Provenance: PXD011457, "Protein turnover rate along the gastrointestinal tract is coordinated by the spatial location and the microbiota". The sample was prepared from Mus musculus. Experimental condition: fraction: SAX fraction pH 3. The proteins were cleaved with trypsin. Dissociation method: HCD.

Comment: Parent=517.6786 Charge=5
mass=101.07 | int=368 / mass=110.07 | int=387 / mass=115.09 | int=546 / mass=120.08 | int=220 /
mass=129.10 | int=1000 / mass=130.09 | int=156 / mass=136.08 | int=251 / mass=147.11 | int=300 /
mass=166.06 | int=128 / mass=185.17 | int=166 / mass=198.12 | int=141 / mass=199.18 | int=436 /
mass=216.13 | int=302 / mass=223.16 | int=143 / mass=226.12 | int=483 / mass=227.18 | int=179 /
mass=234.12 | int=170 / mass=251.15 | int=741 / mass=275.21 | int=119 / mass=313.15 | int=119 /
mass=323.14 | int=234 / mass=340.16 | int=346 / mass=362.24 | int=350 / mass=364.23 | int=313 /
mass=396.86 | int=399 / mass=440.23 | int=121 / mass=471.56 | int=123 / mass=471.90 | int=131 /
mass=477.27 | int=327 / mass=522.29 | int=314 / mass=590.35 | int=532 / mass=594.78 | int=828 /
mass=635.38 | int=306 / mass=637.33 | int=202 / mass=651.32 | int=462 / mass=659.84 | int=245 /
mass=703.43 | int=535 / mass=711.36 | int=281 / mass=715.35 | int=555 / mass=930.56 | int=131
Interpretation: LHLHGYSHQDLQPQNILIDSKK [secure]
Formula: C115H182N34O34 | Error: +0.3 ppm | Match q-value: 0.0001 | Organism: Mus musculus | Neutral mass: 2583.357 Da
Marked peaks:
| m/z | ion |
|---|---|
| 147.11 | y1+ +K |
| 275.21 | y2+ +K |
| 362.24 | y3+ +S |
| 477.27 | y4+ +D |
| 590.35 | y5+ +I |
| 703.43 | y6+ +L |
| 930.56 | y8+ +NI |
| 251.15 | b2+ +LH |
| 364.23 | b3+ +L |
| 594.78 | b10++ |
| 396.86 | b10+++ |
| 651.32 | b11++ +L |
| 715.35 | b12++ +Q |
| 129.10 | y1-H2O+ |
| 130.09 | y1-NH3+ |
| 223.16 | a2+ |
| 198.12 | internal QP-CO |
| 199.18 | internal IL-CO |
| 216.13 | internal SK |
| 226.12 | internal QP |
| 227.18 | internal IL |
| 340.16 | internal PQN |
| 101.07 | imm(Q) |
| 110.07 | imm(H) |
| 136.08 | imm(Y) |